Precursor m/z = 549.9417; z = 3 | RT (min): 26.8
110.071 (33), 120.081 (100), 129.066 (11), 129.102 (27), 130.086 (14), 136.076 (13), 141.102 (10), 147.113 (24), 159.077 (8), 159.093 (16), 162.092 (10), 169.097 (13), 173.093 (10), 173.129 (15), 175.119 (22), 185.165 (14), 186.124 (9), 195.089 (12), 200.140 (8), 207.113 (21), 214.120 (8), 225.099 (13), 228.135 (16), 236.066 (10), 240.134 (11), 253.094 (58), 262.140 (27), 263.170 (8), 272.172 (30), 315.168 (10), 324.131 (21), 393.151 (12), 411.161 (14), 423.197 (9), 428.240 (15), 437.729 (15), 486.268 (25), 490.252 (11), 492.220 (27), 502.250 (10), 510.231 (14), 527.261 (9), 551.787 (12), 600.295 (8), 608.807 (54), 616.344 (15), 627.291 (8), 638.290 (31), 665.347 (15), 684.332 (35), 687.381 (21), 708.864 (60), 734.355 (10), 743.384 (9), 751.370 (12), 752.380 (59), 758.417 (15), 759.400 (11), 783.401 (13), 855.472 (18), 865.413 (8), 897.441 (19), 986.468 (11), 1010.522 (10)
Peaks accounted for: [(147.113, "y1 +K"), (262.140, "y2 +D"), (490.252, "y4 +LD"), (684.332, "y6 +GH"), (783.401, "y7 +V"), (897.441, "y8 +N"), (1010.522, "y9 +L"), (253.094, "b2 +DH"), (324.131, "b3 +A"), (411.161, "b4 +S"), (510.231, "b5 +V"), (638.290, "b6 +Q"), (751.370, "b7 +L"), (865.413, "b8 +N"), (129.102, "y1-H2O"), (130.086, "y1-NH3"), (393.151, "b4-H2O"), (492.220, "b5-H2O"), (734.355, "b7-NH3"), (502.250, "b10-H2O^2"), (225.099, "a2"), (315.168, "int. SVQ"), (423.197, "int. GHLD"), (110.071, "imm H")]
Top hit: DHASVQLNVGHLDDK (0.99)
Molecular formula: C69H110N22O25 | Calculated mass: 1646.8012 Da | Intensity explained: 38% | Bonds covered: 11 of 14 | Measured neutral mass: 1646.803 Da | Residues the ladder does not order: D1-H2, G10-H11, L12-D13

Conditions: Digested with trypsin. Fragmented by HCD.